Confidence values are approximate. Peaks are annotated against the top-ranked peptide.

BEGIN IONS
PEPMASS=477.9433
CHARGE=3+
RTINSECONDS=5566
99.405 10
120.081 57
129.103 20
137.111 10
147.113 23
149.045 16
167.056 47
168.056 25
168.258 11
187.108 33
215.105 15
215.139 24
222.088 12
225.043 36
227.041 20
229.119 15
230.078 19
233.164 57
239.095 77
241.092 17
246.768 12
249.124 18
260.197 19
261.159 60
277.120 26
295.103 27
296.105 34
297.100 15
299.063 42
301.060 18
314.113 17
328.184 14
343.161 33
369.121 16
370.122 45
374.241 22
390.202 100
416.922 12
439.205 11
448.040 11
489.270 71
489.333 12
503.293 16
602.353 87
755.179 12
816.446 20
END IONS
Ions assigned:
147.113  y1
260.197  y2
374.241  y3
489.270  y4
602.353  y5
816.446  y7
261.159  b2
390.202  b3
503.293  b4
129.103  y1-H2O
233.164  a2
229.119  internal LD
230.078  internal DN
249.124  internal FE-CO
277.120  internal FE
328.184  internal LDV
343.161  internal LDN
120.081  imm F
Putative peptide: IFELLDVLDNLK 99%
PTMs: none
Elemental formula: C67H110N14O20
Calculated monoisotopic mass: 1430.8021 Da
Precursor mass error: +4.2 ppm
Bonds covered: 9 of 11
Observed mass: 1430.808 Da
Stretches of unproven order: I1-F2, D6-V7

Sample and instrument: Protease used: trypsin. Peptides were fragmented with HCD.